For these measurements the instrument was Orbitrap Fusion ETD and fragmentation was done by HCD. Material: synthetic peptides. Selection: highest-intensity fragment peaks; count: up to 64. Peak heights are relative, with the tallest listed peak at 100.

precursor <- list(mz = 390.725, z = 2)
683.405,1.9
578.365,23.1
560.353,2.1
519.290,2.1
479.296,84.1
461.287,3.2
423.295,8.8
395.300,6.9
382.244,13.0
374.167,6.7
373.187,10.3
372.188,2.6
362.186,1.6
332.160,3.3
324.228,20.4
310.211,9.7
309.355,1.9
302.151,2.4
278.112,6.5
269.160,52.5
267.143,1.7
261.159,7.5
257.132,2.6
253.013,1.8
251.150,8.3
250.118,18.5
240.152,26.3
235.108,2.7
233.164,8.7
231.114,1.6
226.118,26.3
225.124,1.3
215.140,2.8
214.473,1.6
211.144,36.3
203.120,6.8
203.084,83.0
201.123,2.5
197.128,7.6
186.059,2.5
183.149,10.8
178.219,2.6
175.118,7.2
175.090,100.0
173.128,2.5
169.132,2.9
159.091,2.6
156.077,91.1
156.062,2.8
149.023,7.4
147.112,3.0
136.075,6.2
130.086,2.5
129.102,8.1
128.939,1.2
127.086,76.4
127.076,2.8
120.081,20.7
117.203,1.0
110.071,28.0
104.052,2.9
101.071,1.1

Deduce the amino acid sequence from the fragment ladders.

The precursor appears at m/z 390.725 with charge 2+; its neutral mass is 779.435 Da.

Take water plus a proton (19.018) as the start and read the y series from the C-terminus:
y1 156.077: +137.059 = H
y2 269.160: +113.083 = L/I
y3 382.244: +113.084 = L/I
y4 479.296: +97.052 = P
y5 578.365: +99.069 = V
Delta mass, final y ion to intact peptide (MH+): 202.08 = perhaps A + M, or D + S, or T + T (order unknown)

The b ions, taken from the N-terminus, build up from a proton (1.007):
b2 203.084: +202.077 = perhaps A + M, or D + S, or T + T (order unknown)
b3 302.151: +99.067 = V

These singly charged ions give only part of the sequence: <202.077>VPLLH. Each L may be isoleucine.

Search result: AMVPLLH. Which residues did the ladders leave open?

AM accounts for the 202.077 gap (calc. 202.078).
Calculated mass 779.436 Da; observed 779.435 Da.

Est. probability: 99%
Interpreted peaks: 175.090 (a2), 156.077 (y1), 479.296 (y4), 203.084 (b2), 269.160 (y2), 211.144 (internal PL), 110.071 (immonium H), 240.152 (y4++), 578.365 (y5), 324.228 (internal PLL), 382.244 (y3), 183.149 (internal PL-CO), 310.211 (internal VPL), 423.295 (internal VPLL), 251.150 (y2-H2O), 197.128 (internal VP), 203.120 (internal MV-CO), 461.287 (y4-H2O), 169.132 (internal VP-CO), 104.052 (immonium M), 302.151 (b3), 231.114 (internal MV)